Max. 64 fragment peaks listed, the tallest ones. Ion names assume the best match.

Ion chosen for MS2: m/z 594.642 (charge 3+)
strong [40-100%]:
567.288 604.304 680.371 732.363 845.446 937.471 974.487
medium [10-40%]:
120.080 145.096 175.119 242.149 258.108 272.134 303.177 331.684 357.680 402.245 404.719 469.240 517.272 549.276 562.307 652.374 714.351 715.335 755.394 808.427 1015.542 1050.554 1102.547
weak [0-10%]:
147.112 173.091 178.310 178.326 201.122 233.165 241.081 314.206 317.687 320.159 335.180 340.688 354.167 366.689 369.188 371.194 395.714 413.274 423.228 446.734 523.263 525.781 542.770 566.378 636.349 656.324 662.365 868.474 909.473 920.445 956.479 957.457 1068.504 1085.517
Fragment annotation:
mz,ion
175.12,y_1 +R
303.18,y_2 +Q
402.25,y_3 +V
517.27,y_4 +D
604.30,y_5 +S
732.36,y_6 +Q
845.45,y_7 +L
423.23,y_7++
974.49,y_8 +E
1102.55,y_9 +Q
272.13,b_2 +RD
369.19,b_3 +P
567.29,b_5 +PT
680.37,b_6 +L
340.69,b_6++
808.43,b_7 +Q
404.72,b_7++
937.47,b_8 +E
469.24,b_8++
1050.55,b_9 +L
525.78,b_9++
714.35,y_6-H2O
715.34,y_6-NH3
357.68,y_6-H2O++
956.48,y_8-H2O
957.46,y_8-NH3
1085.52,y_9-NH3
542.77,y_9-H2O++
549.28,b_5-H2O
662.37,b_6-H2O
331.68,b_6-H2O++
395.71,b_7-H2O++
920.45,b_8-NH3
652.37,a_6
909.47,a_8
242.15,internal LQ
258.11,internal QE
371.19,internal LQE
Sequences that fit:
#1 RDPPTLQELQSDVQR (99%)
Chemical formula: C74H124N24O27
Calculated mass: 1780.9068 Da
Intensity explained: 83%
Cleavages seen: 12 of 14
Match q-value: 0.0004
Protein: RHTO0S13e04544g1_1 (RHTO0S_13e04544g, A0A061BCA6)
Residues: 77-91
Residues whose order the peaks leave open: R1-D2, P4-T5

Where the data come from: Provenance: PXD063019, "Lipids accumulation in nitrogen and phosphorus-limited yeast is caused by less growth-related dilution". Species in the dataset: Yarrowia lipolytica and Rhodotorula toruloides. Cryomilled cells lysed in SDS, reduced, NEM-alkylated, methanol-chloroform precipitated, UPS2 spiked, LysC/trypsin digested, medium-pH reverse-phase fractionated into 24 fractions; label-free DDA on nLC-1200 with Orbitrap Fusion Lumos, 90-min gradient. The sample: strain: IFO0880; material: cells; method: label-free data-dependent acquisition, Orbitrap Fusion Lumos. Protein cleavage by trypsin. Fragmentation method: HCD.